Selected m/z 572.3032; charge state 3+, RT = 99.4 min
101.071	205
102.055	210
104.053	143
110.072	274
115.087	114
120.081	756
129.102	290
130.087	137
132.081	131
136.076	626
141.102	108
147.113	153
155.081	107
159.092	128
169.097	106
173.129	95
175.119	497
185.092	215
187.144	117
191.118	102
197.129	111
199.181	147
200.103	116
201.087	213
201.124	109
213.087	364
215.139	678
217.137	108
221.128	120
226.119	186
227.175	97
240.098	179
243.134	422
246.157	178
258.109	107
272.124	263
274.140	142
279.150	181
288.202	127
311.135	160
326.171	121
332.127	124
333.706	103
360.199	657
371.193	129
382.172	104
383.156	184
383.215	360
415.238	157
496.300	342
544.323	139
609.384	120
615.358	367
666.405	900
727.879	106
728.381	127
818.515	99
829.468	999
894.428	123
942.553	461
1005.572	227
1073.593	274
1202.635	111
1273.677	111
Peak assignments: 175.119 -> y1 +R | 246.157 -> y2 +A | 383.215 -> y3 +H | 496.300 -> y4 +I | 609.384 -> y5 +L | 666.405 -> y6 +G | 333.706 -> y6^2 | 829.468 -> y7 +Y | 415.238 -> y7^2 | 942.553 -> y8 +L | 1073.593 -> y9 +M | 1202.635 -> y10 +E | 1273.677 -> y11 +A | 243.134 -> b2 +IE | 371.193 -> b3 +Q | 727.879 -> y13-H2O^2 | 728.381 -> y13-NH3^2 | 215.139 -> a2 | 199.181 -> LI-CO internal | 200.103 -> QA internal | 201.087 -> AE internal | 227.175 -> LI internal | 240.098 -> EQ-H2O internal | 258.109 -> EQ internal | 272.124 -> AAE internal | 332.127 -> AEM internal | 101.071 -> Imm-Q | 102.055 -> Imm-E | 104.053 -> Imm-M | 110.072 -> Imm-H | 136.076 -> Imm-Y
Leading candidate: IEQAAEMLYGLIHAR (prob. 99%)
Modified residues: none
Elemental formula: C76H123N21O22S
Precursor error: +0.3 ppm
Explained intensity: 59%
Protein match: Casein kinase II subunit beta (CSNK2B, P67870)
Position in protein: 72-86
Taxon: Homo sapiens
Residues whose order the peaks leave open: I1-E2

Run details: The biological material was derived from Homo sapiens. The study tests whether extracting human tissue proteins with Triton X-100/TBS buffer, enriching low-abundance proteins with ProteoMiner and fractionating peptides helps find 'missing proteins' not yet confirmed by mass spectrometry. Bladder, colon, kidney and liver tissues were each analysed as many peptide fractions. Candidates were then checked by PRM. Sample details: material: bladder tissue; method: LC-MS/MS, Q Exactive HF. Fragmented using HCD.